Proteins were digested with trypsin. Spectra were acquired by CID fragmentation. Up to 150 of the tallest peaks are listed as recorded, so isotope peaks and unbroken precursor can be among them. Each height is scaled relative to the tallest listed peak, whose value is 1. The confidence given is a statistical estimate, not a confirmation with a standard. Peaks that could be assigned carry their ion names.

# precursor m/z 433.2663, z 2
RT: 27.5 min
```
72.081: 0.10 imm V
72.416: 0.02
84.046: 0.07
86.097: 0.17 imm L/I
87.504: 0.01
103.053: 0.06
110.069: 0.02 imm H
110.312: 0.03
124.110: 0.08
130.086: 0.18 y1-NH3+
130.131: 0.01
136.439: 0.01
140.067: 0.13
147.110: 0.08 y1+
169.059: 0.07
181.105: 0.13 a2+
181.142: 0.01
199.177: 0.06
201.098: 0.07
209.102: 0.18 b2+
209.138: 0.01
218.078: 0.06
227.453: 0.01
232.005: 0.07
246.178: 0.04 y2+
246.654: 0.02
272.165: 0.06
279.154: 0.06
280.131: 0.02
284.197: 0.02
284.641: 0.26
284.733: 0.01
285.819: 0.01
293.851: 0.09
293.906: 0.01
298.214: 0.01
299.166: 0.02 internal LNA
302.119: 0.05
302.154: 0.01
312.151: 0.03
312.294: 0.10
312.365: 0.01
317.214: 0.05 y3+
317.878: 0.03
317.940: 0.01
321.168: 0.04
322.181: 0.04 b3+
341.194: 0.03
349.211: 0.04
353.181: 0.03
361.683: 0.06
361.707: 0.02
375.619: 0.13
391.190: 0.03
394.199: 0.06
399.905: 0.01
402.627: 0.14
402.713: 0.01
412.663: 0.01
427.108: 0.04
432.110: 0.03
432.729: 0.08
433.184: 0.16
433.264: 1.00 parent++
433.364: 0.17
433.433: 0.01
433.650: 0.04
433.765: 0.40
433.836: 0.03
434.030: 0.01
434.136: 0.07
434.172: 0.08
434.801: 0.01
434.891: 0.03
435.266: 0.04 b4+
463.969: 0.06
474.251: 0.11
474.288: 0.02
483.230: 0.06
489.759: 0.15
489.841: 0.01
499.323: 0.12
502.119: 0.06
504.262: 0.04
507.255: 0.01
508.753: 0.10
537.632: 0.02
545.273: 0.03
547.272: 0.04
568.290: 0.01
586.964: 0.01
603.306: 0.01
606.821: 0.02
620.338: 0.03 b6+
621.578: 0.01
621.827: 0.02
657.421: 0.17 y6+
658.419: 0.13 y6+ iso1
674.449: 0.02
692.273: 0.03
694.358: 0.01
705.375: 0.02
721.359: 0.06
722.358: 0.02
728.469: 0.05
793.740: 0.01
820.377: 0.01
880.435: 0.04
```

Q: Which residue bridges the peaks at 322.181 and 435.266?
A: Here the gap is 113.085, a match for leucine or isoleucine (L/I) with its residue mass of 113.084.

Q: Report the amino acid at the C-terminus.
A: K (lysine).

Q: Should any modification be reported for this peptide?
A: No modification to report.

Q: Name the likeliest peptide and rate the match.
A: HALLNAVK
Posterior probability: 99%

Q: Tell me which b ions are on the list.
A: b2, b3, b4 and b6.

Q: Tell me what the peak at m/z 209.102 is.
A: The peak at m/z 209.102 belongs to b2+, i.e. the first 2 residues (HA), charge 1+.

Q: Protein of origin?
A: Glutamate--tRNA ligase (gltX, I3R853), residues 16 to 23.

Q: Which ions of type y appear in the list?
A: y1, y2, y3 and y6.